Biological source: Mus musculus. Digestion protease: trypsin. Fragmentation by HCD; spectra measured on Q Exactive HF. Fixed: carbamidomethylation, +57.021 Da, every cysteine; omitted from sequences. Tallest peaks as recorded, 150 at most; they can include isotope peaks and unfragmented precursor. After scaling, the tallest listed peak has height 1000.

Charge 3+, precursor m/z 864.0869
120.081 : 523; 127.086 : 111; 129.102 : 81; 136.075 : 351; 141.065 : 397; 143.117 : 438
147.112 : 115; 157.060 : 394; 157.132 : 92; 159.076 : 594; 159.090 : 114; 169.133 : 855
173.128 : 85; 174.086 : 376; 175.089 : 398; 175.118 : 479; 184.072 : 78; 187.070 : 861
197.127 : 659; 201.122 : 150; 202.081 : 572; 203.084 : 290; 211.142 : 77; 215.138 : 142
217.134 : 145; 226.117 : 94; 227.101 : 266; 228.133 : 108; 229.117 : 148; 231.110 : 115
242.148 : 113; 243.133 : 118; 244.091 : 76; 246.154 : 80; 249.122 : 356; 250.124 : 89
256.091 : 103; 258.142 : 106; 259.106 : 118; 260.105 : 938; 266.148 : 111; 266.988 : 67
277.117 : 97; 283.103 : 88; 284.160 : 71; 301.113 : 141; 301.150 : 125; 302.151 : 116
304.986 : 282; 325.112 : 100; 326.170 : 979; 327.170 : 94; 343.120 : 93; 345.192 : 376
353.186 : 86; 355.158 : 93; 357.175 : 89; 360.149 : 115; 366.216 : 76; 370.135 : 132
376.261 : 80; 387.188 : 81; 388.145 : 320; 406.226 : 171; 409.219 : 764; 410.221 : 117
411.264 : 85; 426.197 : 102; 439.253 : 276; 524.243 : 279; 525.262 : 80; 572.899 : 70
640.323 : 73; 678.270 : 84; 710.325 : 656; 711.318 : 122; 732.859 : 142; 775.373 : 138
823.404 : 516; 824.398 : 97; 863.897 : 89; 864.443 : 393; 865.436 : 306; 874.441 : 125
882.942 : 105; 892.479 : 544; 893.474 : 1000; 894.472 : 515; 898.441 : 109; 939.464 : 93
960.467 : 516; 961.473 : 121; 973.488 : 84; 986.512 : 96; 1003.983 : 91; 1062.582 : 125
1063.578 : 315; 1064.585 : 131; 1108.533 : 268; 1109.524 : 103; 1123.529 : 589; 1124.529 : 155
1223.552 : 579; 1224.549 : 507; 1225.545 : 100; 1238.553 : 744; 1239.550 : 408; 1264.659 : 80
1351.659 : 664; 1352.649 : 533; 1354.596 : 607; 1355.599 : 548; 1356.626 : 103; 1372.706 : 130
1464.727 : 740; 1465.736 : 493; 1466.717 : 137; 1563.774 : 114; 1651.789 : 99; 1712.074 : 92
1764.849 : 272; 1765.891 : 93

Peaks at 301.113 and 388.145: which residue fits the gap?
The distance between the peaks is 87.032, which fits the residue mass of serine (S), 87.032.

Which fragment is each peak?
136.08 (immonium Y); 159.08 (a2); 159.09 (immonium W); 175.12 (y1); 187.07 (b2); 246.15 (y2); 266.15 (internal-SPV-H2O); 283.10 (b3-H2O); 284.16 (internal-SPV); 301.11 (b3); 301.15 (internal-NSV); 326.17 (internal-PVE); 327.17 (internal-PVE isotope); 357.18 (internal-EIN); 360.15 (a4); 370.14 (b4-H2O); 388.15 (b4); 409.22 (y3); 410.22 (y3 isotope); 439.25 (internal-PVEI); 524.24 (y4); 640.32 (internal-PVEINS); 710.33 (y5); 732.86 (y11++); 823.40 (y6); 882.94 (y14++); 939.46 (y15++); 960.47 (y7); 961.47 (y7 isotope); 1003.98 (y16++); 1108.53 (b11-H2O); 1123.53 (y8); 1124.53 (y8 isotope); 1238.55 (y9); 1239.55 (y9 isotope); 1351.66 (y10); 1464.73 (y11); 1465.74 (y11 isotope); 1563.77 (y12); 1764.85 (y14)

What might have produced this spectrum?
GENSPVEINSVLLDYHLWDYAR (99%)

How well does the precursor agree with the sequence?
With a calculated m/z of 864.0906, the error comes to -4.3 ppm.